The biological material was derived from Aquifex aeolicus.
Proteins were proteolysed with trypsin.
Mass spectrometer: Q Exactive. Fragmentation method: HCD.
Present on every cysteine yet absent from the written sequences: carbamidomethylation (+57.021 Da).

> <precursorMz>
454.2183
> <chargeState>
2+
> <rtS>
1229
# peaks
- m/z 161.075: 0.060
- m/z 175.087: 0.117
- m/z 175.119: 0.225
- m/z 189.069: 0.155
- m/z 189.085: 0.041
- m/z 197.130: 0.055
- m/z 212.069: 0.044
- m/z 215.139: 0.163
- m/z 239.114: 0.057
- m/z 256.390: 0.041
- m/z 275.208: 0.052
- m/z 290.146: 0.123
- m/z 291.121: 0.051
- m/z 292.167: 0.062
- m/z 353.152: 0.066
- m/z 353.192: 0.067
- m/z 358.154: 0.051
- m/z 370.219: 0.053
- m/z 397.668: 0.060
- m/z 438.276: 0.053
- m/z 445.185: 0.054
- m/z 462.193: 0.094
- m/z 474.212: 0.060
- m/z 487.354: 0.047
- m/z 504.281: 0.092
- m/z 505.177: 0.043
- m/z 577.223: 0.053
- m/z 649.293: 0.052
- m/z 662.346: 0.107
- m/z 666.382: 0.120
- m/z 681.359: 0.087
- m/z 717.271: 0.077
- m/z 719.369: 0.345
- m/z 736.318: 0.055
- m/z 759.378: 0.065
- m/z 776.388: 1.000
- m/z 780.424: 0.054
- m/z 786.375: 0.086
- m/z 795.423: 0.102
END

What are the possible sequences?
MGGGTSLER
Confidence: 99%

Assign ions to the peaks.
[(161.075, "a2"), (175.119, "y1"), (189.069, "b2"), (189.085, "TS internal"), (504.281, "y4"), (662.346, "y6"), (719.369, "y7"), (776.388, "y8")]

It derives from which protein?
Geranylgeranyl diphosphate reductase (aq_104, O66509), residues 329 to 337.

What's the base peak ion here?
At m/z 776.388: y8, corresponding to the last 8 residues (GGGTSLER), charge 1+.

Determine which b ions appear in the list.
b2.

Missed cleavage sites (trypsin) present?
Missed cleavages: none.